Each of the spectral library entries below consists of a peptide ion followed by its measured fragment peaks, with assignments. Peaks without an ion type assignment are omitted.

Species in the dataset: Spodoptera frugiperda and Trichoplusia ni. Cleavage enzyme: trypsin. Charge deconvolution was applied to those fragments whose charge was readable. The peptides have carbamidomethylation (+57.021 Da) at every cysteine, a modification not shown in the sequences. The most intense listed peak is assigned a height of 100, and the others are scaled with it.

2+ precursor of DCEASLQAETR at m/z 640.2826
112.0869	4	imm(R-NH3)
133.0430	8	imm(C(cam))
158.0922	9	y1-NH3+
159.0766	16	internal AS
173.0923	9	internal EA-CO
173.1284	5	internal SL-CO
175.1190	46	y1+
201.0869	5	internal EA
201.1232	4	internal SL
242.1510	5	internal LQ
248.0699	22	a2+
276.0649	63	b2+
276.1668	50	y2+
288.1206	10	internal EAS
290.0810	11	internal CE
329.1819	5	internal SLQ
361.1180	7	internal CEA
400.2179	3	internal ASLQ
405.1079	31	b3+
476.1447	6	b4+
476.2474	32	y4+
545.1668	3	b5-H2O+
586.2936	8	y5-H2O+
587.2791	8	y5-NH3+
604.3055	41	y5+
717.3885	41	y6+
787.3972	4	y7-NH3+
804.4199	100	y7+
857.4489	3	y8-H2O+
858.4383	4	y8-NH3+
875.4578	95	y8+
986.4893	19	y9-H2O+
1004.5003	75	y9+
Reliability: very high

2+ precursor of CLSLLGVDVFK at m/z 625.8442
120.0808	50	imm(F)
129.1023	29	y1-H2O+
130.0863	15	y1-NH3+
133.0430	19	a1+
143.1176	2	internal LG-CO
147.1126	23	y1+
157.0969	4	internal GV
171.1125	5	internal LG
173.1282	5	internal LS-CO
183.1125	7	internal LS-H2O
187.1077	6	internal VD-CO
199.1810	6	internal LL-CO
201.1230	11	internal LS
215.1024	3	internal VD
227.1749	4	internal LL
246.1269	100	a2+
272.1236	9	internal GVD
274.1216	23	b2+
294.1822	26	y2+
343.1432	22	b3-H2O+
361.1532	21	b3+
371.1912	5	internal GVDV
371.2303	3	internal SLLG
385.2073	10	internal LGVD
393.2487	9	y3+
456.2255	3	b4-H2O+
508.2763	11	y4+
607.3486	1	y5+
664.3665	22	y6+
777.4520	18	y7+
890.5330	5	y8+
977.5696	13	y9+
Reliability: very high

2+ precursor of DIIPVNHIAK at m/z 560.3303
110.0717	53	imm(H)
129.1025	20	y1-H2O+
130.0866	10	y1-NH3+
147.1130	15	y1+
201.1236	100	a2+
218.1502	5	y2+
229.1185	52	b2+
311.1714	7	internal PVN
331.2336	2	y3+
365.1925	6	internal NHI
448.2314	26	internal PVNH
468.2942	6	y4+
582.3369	9	y5+
632.3529	10	internal PVNHIA
681.4067	6	y6+
761.4340	5	y7-NH3+
778.4572	68	y7+
Reliability: very high

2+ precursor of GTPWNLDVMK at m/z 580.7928
129.1023	100	y1-H2O+
130.0863	55	y1-NH3+
131.0815	51	a2+
147.1127	89	y1+
159.0763	30	b2+
159.0915	33	imm(W)
228.1338	31	a3+
238.1175	9	b3-H2O+
278.1530	51	y2+
328.1843	11	internal LDV
343.1610	30	internal NLD
377.2209	38	y3+
398.1807	46	internal PWN
442.2301	25	internal NLDV
492.2486	30	y4+
511.2670	11	internal PWNL
529.2377	12	internal WNLD
605.3335	24	y5+
626.2938	54	internal PWNLD
702.3494	6	y6-NH3+
719.3741	88	y6+
725.3613	9	internal PWNLDV
784.3662	6	b7+
905.4523	89	y7+
1002.5079	74	y8+
Reliability: very high

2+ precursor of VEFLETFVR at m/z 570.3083
112.0871	1	imm(R-NH3)
120.0809	69	imm(F)
157.1082	2	y1-H2O+
158.0925	5	y1-NH3+
175.1190	39	y1+
201.1233	90	a2+
215.1388	5	internal LE-CO
219.1494	4	internal FV-CO
221.1272	2	internal TF-CO
229.1181	80	b2+
231.1140	3	internal TF-H2O
233.1647	27	internal FL-CO
243.1331	7	internal LE
247.1437	3	internal FV
249.1233	12	internal TF
257.1607	8	y2-NH3+
261.1597	12	internal FL
274.1870	5	y2+
277.1180	6	internal EF
348.1933	2	a3+
360.1548	4	internal ETF-H2O
372.1918	2	internal EFL-H2O
376.1865	10	b3+
378.1660	3	internal ETF
390.2042	4	internal EFL
404.2286	6	y3-NH3+
421.2557	11	y3+
491.2489	3	internal FLET
504.2922	1	y4-H2O+
505.2787	4	y4-NH3+
522.3037	42	y4+
633.3341	15	y5-H2O+
651.3458	70	y5+
746.4150	2	y6-H2O+
764.4294	51	y6+
893.4901	2	y7-H2O+
911.4971	100	y7+
1022.5308	7	y8-H2O+
1040.5400	21	y8+
Reliability: very high

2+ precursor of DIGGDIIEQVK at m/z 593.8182
115.0505	1	internal GG
129.1024	6	y1-H2O+
130.0864	5	y1-NH3+
147.1128	8	y1+
171.1128	4	internal IG
199.1806	6	internal II-CO
200.1393	2	internal QV-CO
201.1234	100	a2+
215.1388	1	internal IE-CO
227.1753	2	internal II
228.1343	2	internal QV
229.1182	27	b2+
230.0772	4	internal GGD
240.0973	2	internal EQ-H2O
243.1335	2	internal IE
246.1811	4	y2+
258.1080	3	internal EQ
286.1395	4	b3+
315.1660	6	a4+
343.1612	7	b4+
356.2287	3	y3-H2O+
357.2136	3	y3-NH3+
371.1922	4	internal IEQ
374.2397	4	y3+
440.1753	1	b5-H2O+
458.1872	1	b5+
470.2573	1	internal IEQV
485.2730	3	y4-H2O+
503.2832	7	y4+
616.3661	7	y5+
729.4513	3	y6+
844.4753	1	y7+
901.4993	2	y8+
958.5198	15	y9+
Reliability: very high